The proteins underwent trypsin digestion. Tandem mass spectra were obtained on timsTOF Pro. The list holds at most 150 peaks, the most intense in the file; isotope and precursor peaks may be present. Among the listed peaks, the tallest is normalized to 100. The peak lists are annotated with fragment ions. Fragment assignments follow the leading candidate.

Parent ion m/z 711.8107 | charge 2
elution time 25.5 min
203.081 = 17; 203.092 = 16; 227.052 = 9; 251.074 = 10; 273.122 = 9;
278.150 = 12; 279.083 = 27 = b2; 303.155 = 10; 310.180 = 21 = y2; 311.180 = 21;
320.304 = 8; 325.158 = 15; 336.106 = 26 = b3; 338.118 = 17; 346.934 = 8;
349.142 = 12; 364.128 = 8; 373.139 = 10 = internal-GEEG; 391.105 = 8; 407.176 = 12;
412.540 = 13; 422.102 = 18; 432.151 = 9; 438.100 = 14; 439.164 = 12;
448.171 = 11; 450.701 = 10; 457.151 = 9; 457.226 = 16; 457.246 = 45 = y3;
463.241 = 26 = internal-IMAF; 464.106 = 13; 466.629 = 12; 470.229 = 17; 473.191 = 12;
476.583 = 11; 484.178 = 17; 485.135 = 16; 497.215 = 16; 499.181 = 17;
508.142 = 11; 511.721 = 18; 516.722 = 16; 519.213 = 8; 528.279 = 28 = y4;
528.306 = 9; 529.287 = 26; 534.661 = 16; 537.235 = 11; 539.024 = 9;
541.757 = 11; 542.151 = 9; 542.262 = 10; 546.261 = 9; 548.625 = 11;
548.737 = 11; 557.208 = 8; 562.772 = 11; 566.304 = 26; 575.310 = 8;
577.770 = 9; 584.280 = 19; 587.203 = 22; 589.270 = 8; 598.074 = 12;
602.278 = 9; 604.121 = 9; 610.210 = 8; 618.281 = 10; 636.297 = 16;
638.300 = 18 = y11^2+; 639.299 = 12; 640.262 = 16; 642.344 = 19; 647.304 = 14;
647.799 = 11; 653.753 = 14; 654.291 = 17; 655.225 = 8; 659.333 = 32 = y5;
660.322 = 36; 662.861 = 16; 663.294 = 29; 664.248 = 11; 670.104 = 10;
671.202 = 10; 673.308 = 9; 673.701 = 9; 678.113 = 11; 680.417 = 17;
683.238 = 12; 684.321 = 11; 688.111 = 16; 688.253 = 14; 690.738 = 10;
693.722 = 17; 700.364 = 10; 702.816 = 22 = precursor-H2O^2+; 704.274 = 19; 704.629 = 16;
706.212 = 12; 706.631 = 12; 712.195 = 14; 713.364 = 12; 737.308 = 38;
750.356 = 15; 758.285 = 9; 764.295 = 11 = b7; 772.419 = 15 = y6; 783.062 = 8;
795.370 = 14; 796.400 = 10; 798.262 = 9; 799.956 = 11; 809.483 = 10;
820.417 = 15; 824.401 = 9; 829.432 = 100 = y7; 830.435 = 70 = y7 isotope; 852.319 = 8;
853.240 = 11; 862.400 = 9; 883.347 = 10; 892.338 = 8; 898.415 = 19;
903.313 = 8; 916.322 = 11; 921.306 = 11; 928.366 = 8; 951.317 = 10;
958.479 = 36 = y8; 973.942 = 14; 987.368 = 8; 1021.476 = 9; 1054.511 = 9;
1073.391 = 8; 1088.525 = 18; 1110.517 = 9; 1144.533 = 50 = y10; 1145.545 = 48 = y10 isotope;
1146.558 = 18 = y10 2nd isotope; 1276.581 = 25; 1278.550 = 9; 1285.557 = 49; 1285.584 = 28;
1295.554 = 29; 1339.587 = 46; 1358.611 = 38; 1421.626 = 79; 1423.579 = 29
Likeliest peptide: M[Oxidation]MGEEGIMAFYK
Match confidence: 65%
Other possibilities: MM[Oxidation]GEEGIMAFYK, 30%
Measured neutral mass: 1421.607 Da